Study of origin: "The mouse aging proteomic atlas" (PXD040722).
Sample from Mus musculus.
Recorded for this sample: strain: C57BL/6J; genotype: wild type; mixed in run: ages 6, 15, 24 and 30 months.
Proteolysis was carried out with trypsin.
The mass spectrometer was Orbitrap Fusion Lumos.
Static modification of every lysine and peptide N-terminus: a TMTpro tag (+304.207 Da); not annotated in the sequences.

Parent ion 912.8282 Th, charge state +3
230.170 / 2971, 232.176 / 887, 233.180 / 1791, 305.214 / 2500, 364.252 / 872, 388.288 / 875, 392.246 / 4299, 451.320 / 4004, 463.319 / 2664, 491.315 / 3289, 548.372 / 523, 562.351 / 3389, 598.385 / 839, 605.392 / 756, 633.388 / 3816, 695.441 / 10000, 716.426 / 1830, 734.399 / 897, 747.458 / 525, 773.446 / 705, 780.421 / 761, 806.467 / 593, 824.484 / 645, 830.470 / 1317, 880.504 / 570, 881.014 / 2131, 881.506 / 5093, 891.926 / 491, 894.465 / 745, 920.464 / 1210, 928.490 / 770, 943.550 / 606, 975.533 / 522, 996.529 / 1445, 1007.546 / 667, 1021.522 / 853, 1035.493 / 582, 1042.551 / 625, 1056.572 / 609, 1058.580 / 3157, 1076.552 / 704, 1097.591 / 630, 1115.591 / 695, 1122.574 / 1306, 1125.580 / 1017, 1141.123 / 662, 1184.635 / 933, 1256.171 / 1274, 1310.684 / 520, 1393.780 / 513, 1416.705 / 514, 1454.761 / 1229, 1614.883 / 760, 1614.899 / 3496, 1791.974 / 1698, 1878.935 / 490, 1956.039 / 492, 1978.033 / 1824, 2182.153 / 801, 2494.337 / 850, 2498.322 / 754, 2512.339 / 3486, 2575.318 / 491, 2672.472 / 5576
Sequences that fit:
1. SVAAM[Oxidation]GGIDGKEDGEPFK: very high
Modified residues: oxidation on M5; Elemental formula: C101[13C]21H197N23[15N]6O38S; Mass error: +0.2 ppm; Intensity explained: 66%; Backbone bonds with an ion: 15 of 17; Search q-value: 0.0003; Protein: Nebulin-related-anchoring protein (Nrap, Q80XB4); Protein positions: 79-96; Organism: Mus musculus; Measured neutral mass: 2735.463 Da; Residues the ladder does not order: G10-K11
Fragment annotation: 695.441 (y3), 881.506 (y5), 392.246 (b1), 451.320 (y1), 633.388 (b4), 1614.899 (y9), 562.351 (b3), 491.315 (b2), 1058.580 (b9-CH4SO), 463.319 (a2), 305.214 (intact tag), 716.426 (b5-CH4SO), 1978.033 (b15-CH4SO), 1791.974 (b13-CH4SO), 996.529 (y6), 830.470 (b7-CH4SO), 1122.574 (b9), 1125.580 (y7), 734.399 (int DGKE), 364.252 (a1), 1021.522 (b15²⁺), 598.385 (y2), 2182.153 (y16-CH4SO), 928.490 (b13²⁺), 780.421 (b5), 605.392 (a4), 894.465 (b7), 773.446 (b6-CH4SO), 1007.546 (b8), 824.484 (y4), 943.550 (b8-CH4SO), 806.467 (y4-H2O)